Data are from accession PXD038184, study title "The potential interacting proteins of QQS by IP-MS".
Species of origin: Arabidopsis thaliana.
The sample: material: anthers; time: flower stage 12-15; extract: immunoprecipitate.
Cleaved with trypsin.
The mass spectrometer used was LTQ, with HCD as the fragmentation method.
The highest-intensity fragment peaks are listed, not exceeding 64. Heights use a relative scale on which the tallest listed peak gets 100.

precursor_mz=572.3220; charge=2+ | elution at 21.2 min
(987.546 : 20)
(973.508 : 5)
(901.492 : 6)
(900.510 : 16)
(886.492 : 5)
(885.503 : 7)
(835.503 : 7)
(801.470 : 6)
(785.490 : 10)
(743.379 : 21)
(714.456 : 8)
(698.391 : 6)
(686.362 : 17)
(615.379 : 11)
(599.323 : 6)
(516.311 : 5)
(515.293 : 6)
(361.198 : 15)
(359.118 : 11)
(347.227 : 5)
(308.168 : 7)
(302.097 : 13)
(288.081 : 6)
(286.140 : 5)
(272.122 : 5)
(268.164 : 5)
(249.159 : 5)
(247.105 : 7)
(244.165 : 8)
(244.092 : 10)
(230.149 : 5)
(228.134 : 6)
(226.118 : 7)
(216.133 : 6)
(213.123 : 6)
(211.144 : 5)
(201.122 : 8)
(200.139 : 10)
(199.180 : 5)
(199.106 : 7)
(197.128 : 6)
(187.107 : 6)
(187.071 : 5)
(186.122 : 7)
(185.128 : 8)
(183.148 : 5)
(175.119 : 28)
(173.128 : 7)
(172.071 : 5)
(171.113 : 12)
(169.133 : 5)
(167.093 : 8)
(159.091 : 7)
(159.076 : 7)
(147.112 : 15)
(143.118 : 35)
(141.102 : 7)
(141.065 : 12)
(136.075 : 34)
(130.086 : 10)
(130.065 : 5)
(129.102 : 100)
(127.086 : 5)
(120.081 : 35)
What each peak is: 129.10 [a1] | 175.12 [y1] | 216.13 [a2] | 226.12 [b2-H2O] | 286.14 [internal DAV] | 516.31 [y4] | 615.38 [y5] | 714.46 [y6] | 785.49 [y7] | 900.51 [y8] | 987.55 [y9]
Rank 1: [Carbamidomethyl]-VSDAVVLIDR - 85%
Theoretical neutral mass: 1142.6295 Da; Precursor error: -0.1 ppm; Intensity explained: 31%; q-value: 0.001; Measured neutral mass: 1142.629 Da; Stretches of unproven order: L7-D9